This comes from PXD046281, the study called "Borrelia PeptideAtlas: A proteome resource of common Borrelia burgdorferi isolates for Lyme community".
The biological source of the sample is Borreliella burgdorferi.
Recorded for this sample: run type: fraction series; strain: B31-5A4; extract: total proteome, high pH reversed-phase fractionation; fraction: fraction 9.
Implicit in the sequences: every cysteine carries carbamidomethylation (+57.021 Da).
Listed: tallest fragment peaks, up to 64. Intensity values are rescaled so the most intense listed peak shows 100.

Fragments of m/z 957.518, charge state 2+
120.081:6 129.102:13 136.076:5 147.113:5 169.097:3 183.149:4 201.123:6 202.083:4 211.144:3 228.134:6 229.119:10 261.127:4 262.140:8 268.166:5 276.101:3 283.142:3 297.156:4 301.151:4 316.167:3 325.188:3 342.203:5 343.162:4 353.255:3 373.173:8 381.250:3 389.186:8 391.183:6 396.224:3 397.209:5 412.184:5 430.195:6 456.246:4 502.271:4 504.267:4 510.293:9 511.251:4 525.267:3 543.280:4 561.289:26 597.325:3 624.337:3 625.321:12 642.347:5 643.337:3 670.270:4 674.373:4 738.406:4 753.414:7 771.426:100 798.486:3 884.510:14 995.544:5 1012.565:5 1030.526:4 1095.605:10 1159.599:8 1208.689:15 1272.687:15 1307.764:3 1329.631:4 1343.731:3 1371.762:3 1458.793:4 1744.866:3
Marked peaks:
147.113	y1
262.140	y2
391.183	y3
504.267	y4
561.289	y5
674.373	y6
771.426	y7
884.510	y8
1012.565	y9
1159.599	y10
1272.687	y11
1371.762	y12
1458.793	y13
229.119	b2
342.203	b3
456.246	b4
543.280	b5
642.347	b6
1030.526	b9
129.102	y1-H2O
373.173	y3-H2O
753.414	y7-H2O
995.544	y9-NH3
1095.605	y10-CH4SO
1208.689	y11-CH4SO
1307.764	y12-CH4SO
525.267	b5-H2O
624.337	b6-H2O
625.321	b6-NH3
738.406	b7-NH3
201.123	a2
183.149	int(IP-CO)
202.083	int(NS)
211.144	int(IP)
228.134	int(LN)
261.127	int(LM(+15.99))
268.166	int(PIG)
276.101	int(M(+15.99)Q)
283.142	int(NSV-H2O)
301.151	int(NSV)
343.162	int(DLN)
381.250	int(IPIG)
389.186	int(LM(+15.99)Q)
430.195	int(DLNS)
502.271	int(LM(+15.99)QI)
510.293	int(PIGLE)
Top hit: LDLNSVLM(+15.99)QIPIGLEDK
Confidence: 0.99
Modified residues: oxidation on M8
Elemental formula: C84H144N20O28S
Calculated mass: 1913.0180 Da
Matched intensity: 85%
Bonds covered: 15 of 16
Observed mass: 1913.021 Da